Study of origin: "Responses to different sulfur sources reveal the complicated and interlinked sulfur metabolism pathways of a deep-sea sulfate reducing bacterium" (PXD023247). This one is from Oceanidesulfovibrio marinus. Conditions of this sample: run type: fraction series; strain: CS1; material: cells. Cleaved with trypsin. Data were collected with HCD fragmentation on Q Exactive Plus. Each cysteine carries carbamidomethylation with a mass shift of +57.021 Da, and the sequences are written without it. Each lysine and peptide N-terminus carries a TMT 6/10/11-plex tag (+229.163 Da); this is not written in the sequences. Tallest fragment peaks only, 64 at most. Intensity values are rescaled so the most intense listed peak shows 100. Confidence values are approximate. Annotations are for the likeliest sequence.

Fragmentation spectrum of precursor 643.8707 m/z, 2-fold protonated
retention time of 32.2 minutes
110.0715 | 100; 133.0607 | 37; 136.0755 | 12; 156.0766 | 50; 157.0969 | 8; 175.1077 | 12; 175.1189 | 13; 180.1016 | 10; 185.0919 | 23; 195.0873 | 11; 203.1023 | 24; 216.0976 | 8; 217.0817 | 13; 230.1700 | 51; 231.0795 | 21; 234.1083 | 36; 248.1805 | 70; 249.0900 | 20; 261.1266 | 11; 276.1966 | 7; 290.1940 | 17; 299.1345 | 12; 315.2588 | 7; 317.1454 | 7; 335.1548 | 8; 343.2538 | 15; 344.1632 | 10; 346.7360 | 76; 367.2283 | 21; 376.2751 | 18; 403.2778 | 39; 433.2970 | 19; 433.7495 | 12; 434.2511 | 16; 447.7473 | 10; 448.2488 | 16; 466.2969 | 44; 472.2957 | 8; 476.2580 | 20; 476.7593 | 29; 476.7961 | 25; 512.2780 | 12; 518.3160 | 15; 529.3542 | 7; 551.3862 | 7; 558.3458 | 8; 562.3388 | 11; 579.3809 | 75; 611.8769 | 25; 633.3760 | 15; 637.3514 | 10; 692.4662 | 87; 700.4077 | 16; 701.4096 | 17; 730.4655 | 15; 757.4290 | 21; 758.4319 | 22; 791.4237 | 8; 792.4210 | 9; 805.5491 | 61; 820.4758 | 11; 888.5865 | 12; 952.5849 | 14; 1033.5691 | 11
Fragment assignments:
110.0715: imm(H)
133.0607: y1
175.1077: TT-CO internal
185.0919: TT-H2O internal
203.1023: TT internal
216.0976: y2-H2O
217.0817: y2-NH3
230.1700: whole tag
231.0795: M[+15.9949]T-H2O internal
234.1083: y2
249.0900: M[+15.9949]T internal
261.1266: LM[+15.9949] internal
317.1454: y3-H2O
335.1548: y3
346.7360: b4++
367.2283: b1
403.2778: b5++
466.2969: b2
476.7961: b6++
518.3160: b7-H2O++
551.3862: a3
579.3809: b3
692.4662: b4
805.5491: b5
888.5865: b6-CH4SO
952.5849: b6
Putative peptide: HVILLM[+15.9949]TTN
Conf.: 0.99
Could also be: none found
Mods: oxidation on M6
Chemical formula: C54[13C]4H100N13[15N]O16S
Theoretical neutral mass: 1285.7267 Da
Mass error: +0.1 ppm
Bond coverage: 8 of 8
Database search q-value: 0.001
Protein match: ATP-dependent Clp protease ATP-binding subunit ClpA (clpA, A0A6P1ZJ79)
Position in protein: 597-605
Protein's organism: Oceanidesulfovibrio marinus
Precursor neutral mass: 1285.727 Da
Peptide ends: one end was not made by the enzyme